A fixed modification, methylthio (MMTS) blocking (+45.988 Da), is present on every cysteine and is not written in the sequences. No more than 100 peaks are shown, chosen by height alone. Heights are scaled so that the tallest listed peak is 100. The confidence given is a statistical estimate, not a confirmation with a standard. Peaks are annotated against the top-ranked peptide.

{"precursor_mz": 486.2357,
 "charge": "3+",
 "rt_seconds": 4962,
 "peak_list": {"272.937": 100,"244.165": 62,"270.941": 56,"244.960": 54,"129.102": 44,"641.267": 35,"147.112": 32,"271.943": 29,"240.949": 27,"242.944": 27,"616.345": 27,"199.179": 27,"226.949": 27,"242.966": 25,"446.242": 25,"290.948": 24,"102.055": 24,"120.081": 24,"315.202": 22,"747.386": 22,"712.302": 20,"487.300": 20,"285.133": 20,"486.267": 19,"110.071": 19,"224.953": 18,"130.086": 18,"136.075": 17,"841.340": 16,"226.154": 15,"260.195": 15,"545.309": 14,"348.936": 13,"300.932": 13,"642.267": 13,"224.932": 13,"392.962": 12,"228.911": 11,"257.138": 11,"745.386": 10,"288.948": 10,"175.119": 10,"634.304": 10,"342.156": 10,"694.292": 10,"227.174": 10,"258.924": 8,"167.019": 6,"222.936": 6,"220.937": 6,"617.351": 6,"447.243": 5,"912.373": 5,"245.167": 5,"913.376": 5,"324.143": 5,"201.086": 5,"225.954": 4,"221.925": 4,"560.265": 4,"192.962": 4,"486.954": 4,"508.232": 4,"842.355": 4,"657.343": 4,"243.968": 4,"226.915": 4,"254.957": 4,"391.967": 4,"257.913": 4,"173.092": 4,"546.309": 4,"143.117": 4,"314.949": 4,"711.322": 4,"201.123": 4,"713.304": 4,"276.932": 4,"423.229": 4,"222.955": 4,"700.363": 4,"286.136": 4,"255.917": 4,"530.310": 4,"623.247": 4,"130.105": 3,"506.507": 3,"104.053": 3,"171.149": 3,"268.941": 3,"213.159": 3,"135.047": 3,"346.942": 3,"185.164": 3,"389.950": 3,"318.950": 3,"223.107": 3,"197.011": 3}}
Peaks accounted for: 147.112 is y1 +K; 244.165 is y2 +P; 315.202 is y3 +A; 446.242 is y4 +M; 545.309 is y5 +V; 616.345 is y6 +A; 745.386 is y7 +E; 285.133 is b2 +HF; 342.156 is b3 +G; 641.267 is b6 +PSD; 712.302 is b7 +A; 841.340 is b8 +E; 912.373 is b9 +A; 129.102 is y1-H2O; 130.086 is y1-NH3; 226.154 is y2-H2O; 324.143 is b3-H2O; 508.232 is b5-H2O; 623.247 is b6-H2O; 694.292 is b7-H2O; 257.138 is a2; 102.055 is Imm-E; 104.053 is Imm-M; 110.071 is Imm-H; 120.081 is Imm-F; 130.105 is y1-H2O 13C; 245.167 is y2 13C; 286.136 is b2 13C; 447.243 is y4 13C; 546.309 is y5 13C; 617.351 is y6 13C; 642.267 is b6 13C; 713.304 is b7 13C; 913.376 is b9 13C
Peptide call: HFGPSDAEAVMAPK, 99%
Modifications: none
Elemental formula: C64H97N17O20S
Precursor error: +2.5 ppm
Share of listed intensity explained: 41%
Cleavages seen: 10 of 13
From protein: Protein MRH1 (MRH1, Q12117)
Observed mass: 1455.685 Da
Peptide ends: one end was not made by the enzyme
Residues whose order the peaks leave open: H1-F2, P4-D6

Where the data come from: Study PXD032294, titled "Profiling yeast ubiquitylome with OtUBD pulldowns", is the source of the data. The specimen is from Saccharomyces cerevisiae. Experimental condition: material: whole cell lysate, affinity pulldown eluate; medium: YPD; time: mid-exponential phase. Digestion was done with trypsin. The instrument was Q Exactive.